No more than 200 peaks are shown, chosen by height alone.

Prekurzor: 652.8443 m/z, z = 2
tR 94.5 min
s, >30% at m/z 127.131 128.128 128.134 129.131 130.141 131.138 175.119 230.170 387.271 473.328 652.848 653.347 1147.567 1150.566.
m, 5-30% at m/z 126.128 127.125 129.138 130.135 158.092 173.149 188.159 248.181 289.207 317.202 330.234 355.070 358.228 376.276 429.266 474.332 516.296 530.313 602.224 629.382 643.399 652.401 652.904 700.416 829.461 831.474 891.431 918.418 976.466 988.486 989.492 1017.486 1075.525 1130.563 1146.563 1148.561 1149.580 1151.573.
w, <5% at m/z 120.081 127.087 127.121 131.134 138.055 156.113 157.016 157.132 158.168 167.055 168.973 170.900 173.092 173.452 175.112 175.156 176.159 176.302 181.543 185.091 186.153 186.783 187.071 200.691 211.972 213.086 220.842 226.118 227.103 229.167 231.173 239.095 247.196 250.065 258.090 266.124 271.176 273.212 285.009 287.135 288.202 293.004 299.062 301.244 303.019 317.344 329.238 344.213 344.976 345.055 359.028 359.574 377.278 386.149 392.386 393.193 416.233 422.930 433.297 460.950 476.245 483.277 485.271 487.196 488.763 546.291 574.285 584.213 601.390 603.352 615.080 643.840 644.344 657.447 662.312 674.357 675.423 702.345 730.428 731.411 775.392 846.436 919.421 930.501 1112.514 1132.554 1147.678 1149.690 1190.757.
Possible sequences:
1. (+229.16)-SPC(+57.02)QTDVLR (0.99)
Mods: a TMT 6/10/11-plex tag on the N-terminus and carbamidomethylation on C3
Calculated monoisotopic mass: 1303.6757 Da
Precursor mass error: -1.3 ppm
Share of listed intensity explained: 61%
Organism: Homo sapiens
Order taken from the database: T5-D6
Explained peaks:
126.128 → tag reporter
127.121 → tag reporter
127.125 → tag reporter
127.131 → tag reporter
128.128 → tag reporter
128.134 → tag reporter
129.131 → tag reporter
129.138 → tag reporter
130.135 → tag reporter
130.141 → tag reporter
131.134 → tag reporter
131.138 → tag reporter
158.092 → y1-NH3
175.119 → y1
230.170 → intact tag
231.173 → intact tag M+1
271.176 → y2-NH3
288.202 → y2
289.207 → a1
317.202 → b1
386.149 → int. PC(+57.02)Q
387.271 → y3
485.271 → y4-NH3
487.196 → int. PC(+57.02)QT
546.291 → a3
574.285 → b3
602.224 → int. PC(+57.02)QTD
603.352 → y5
643.840 → p-H2O 2+
652.848 → p 2+
653.347 → p 2+ M+1
702.345 → b4
891.431 → y7
918.418 → b6
919.421 → b6 M+1
988.486 → y8
989.492 → a7
1017.486 → b7
1130.563 → b8

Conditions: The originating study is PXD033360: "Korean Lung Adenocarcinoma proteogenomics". Taxonomy: Homo sapiens. Conditions of this sample: material: lung tissue; clinical group: never-smoker lung adenocarcinoma without EGFR or ALK alteration; extract: tryptic peptides, high-pH reversed-phase fraction, global proteome; fraction: 3. Digestion was done with trypsin. The spectra come from Q Exactive, and fragmentation was by HCD.